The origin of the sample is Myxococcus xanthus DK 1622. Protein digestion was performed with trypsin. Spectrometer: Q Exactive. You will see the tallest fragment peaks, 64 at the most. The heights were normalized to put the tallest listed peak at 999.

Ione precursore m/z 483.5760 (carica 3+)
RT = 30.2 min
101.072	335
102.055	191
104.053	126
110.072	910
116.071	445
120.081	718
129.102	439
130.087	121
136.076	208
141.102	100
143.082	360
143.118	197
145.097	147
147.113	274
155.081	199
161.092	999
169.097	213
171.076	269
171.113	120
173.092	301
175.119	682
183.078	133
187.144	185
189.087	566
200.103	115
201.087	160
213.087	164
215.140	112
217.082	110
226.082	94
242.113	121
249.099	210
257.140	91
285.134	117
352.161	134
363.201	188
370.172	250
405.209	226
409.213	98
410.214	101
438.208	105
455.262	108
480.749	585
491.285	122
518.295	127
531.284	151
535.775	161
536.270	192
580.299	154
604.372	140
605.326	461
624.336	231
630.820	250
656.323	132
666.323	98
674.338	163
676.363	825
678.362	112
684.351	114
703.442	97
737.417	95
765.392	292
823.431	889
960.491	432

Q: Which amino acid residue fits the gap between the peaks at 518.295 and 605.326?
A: Here the gap is 87.031, a match for serine (S) with its residue mass of 87.032.

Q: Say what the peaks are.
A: y1 175.119 | y3 405.209 | y4 518.295 | y5 605.326 | y6 676.363 | y7 823.431 | y8 960.491 | y8++ 480.749 | y10++ 580.299 | y11++ 630.820 | y12++ 674.338 | b2 189.087 | y9-H2O++ 535.775 | y9-NH3++ 536.270 | b2-H2O 171.076 | a2 161.092 | int(TA-CO) 145.097 | int(TA-H2O) 155.081 | int(TA) 173.092 | int(LT-CO) 187.144 | int(AQ) 200.103 | int(LT) 215.140 | int(HF-CO) 257.140 | int(HF) 285.134 | int(TAQH) 438.208 | immonium Q 101.072 | immonium E 102.055 | immonium H 110.072 | immonium F 120.081

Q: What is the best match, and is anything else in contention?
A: TSTAQHFASLTER - 99%